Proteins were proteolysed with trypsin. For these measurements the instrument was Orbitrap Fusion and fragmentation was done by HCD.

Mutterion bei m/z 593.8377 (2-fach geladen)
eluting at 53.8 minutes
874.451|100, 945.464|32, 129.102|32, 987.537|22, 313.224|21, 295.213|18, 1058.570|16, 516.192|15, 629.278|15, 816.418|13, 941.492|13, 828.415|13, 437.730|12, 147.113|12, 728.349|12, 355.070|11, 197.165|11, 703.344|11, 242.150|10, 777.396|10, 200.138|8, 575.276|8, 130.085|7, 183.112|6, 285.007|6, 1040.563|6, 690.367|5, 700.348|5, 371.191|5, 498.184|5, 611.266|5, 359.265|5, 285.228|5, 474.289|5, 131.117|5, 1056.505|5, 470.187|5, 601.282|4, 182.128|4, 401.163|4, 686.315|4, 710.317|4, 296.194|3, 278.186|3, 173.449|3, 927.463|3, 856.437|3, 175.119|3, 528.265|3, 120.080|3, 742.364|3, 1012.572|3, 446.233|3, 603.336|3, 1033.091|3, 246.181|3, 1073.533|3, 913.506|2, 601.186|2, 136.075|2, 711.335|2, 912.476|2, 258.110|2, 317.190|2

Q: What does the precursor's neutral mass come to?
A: Taking the proton mass 1.00728 off the m/z and then multiplying by 2 gives 1185.661 Da.

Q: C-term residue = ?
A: K = lysine.

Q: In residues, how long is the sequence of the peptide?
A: Its length is 11 residues.

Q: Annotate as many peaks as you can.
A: y1 +K = 147.113, y2 +V = 246.181, y3 +L = 359.265, y4 +D = 474.289, y5 +E = 603.336, y6 +S = 690.367, y7 +S = 777.396, y8 +P = 874.451, y8(2+) = 437.730, y9 +L = 987.537, y10 +A = 1058.570, b2 +KA = 200.138, b3 +L = 313.224, b8 = 828.415, b9 +L = 941.492, b10 +V = 1040.563, y1-H2O = 129.102, y1-NH3 = 130.085, y8-H2O = 856.437, b2-H2O = 182.128, b2-NH3 = 183.112, b3-H2O = 295.213, b3-NH3 = 296.194, a3 = 285.228, a10 = 1012.572, int. PSSED = 516.192, int. PSSEDL = 629.278

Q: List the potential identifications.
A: KALPSSEDLVK - 0.99

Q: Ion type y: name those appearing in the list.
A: y1, y2, y3, y4, y5, y6, y7, y8, y9 and y10.

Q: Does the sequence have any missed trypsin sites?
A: Number missed: 1, directly after K1.

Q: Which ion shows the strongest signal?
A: That's y8 at m/z 874.451, in other words the last 8 residues (PSSEDLVK), charge 1+.

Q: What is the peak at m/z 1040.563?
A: Assignment for m/z 1040.563: b10, i.e. the first 10 residues (KALPSSEDLV), charge 1+.